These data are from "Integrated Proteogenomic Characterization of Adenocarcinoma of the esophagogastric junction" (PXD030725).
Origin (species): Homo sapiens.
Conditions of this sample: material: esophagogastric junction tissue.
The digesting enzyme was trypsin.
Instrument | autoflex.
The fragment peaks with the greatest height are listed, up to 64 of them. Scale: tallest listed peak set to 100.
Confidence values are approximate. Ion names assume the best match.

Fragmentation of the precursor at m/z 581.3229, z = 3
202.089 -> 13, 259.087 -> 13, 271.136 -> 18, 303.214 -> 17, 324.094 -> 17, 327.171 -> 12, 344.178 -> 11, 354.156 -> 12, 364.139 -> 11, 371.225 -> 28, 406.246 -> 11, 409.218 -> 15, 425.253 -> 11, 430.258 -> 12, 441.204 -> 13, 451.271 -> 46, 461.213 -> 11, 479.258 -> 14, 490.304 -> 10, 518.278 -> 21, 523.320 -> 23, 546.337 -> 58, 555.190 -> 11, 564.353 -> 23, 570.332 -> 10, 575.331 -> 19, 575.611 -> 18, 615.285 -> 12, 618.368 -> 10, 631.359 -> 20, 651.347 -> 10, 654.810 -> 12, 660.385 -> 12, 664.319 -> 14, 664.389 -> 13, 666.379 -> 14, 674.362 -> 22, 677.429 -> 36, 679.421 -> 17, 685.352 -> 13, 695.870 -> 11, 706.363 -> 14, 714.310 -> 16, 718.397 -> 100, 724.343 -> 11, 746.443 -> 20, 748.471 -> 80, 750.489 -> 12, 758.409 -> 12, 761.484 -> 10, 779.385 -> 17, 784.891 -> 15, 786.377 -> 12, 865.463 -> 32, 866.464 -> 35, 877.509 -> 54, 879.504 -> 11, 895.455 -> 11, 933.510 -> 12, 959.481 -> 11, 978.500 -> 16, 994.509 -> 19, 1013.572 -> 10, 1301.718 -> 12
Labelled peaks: 518.278 y4, 631.359 y5, 718.397 y6, 865.463 y7, 994.509 y8, 758.409 y13 2+, 451.271 b4, 564.353 b5, 677.429 b6, 748.471 b7, 877.509 b8, 371.225 y3-H2O, 546.337 b5-H2O, 430.258 b8-H2O 2+, 575.331 p-H2O 3+, 866.464 y7 13C
Best hit: IIHSLIAEFSLEELK [secure, 99%]
Modifications: none
Theoretical neutral mass: 1740.9662 Da
Explained intensity: 48%
Cleavages seen: 9 of 14
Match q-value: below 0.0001
Protein match: Sterile alpha motif domain-containing protein 9 (SAMD9, Q5K651)
Protein's organism: Homo sapiens
Observed mass: 1740.947 Da
Order taken from the database: H3-S4, E12-K15